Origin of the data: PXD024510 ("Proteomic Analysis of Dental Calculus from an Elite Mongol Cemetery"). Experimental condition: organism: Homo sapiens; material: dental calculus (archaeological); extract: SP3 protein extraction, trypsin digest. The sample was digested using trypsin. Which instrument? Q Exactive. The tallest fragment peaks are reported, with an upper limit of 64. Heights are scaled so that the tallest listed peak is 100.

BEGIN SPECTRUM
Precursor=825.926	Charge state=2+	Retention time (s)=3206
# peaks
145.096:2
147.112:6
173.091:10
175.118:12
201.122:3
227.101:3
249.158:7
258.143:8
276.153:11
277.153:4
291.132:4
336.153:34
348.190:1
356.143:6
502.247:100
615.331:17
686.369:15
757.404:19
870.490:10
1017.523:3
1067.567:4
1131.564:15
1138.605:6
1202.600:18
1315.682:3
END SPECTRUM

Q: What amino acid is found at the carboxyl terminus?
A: K (lysine).

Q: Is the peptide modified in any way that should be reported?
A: Yes. What should be reported: oxidation on M7.

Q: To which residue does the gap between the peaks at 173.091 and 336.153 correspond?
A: A difference of 163.062 is observed; it matches tyrosine (Y), residue mass 163.063.

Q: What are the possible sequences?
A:
#1 TAYLANM(+15.99)LAALPEEK (0.99)

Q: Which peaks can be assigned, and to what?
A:
m/z 145.096: a2
m/z 147.112: y1
m/z 173.091: b2
m/z 227.101: int PE
m/z 249.158: int YL-CO
m/z 258.143: y2-H2O
m/z 276.153: y2
m/z 277.153: int YL
m/z 336.153: b3
m/z 348.190: int AYL
m/z 356.143: int PEE
m/z 502.247: y4
m/z 615.331: y5
m/z 686.369: y6
m/z 757.404: y7
m/z 870.490: y8
m/z 1017.523: y9
m/z 1067.567: y10-CH4SO
m/z 1131.564: y10
m/z 1138.605: y11-CH4SO
m/z 1202.600: y11
m/z 1315.682: y12

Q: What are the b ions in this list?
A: b2 and b3.